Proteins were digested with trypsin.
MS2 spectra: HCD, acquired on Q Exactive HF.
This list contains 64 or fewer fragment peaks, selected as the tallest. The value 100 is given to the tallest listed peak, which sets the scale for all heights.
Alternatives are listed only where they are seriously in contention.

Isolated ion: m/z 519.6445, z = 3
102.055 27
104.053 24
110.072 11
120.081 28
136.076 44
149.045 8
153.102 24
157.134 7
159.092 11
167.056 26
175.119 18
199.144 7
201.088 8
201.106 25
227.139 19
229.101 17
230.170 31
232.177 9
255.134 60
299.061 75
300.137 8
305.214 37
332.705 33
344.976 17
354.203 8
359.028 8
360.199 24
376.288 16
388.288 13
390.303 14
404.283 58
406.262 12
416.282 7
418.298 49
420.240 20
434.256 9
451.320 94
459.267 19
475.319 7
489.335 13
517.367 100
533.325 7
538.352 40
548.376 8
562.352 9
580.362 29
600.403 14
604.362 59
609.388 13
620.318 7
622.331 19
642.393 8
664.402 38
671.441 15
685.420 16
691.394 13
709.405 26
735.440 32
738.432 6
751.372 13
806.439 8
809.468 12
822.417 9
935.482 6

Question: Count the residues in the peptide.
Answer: Length: 8 residues.

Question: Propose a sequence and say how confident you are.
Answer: {"[+304.2071]-VIM[+15.9949]ALEEK[+304.2071]": "almost certain, 99%"}

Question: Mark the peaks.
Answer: y1 451.320; y2 580.362; y3 709.405; b1 404.283; b2 517.367; b3 664.402; b4 735.440; y2-18 562.352; y3-18 691.394; b3-64 600.403; b4-64 671.441; a1 376.288; immonium E 102.055; immonium M 104.053; cleaved tag 305.214
Further peaks fit a co-eluting peptide: [+304.2071]-LADMAEYVGQR/3 at m/z 519.61, with y1 175.119; y3 360.199; y4 459.267; b2 489.335; b3 604.362; y5 622.331; y6 751.372; b5 806.439; b6 935.482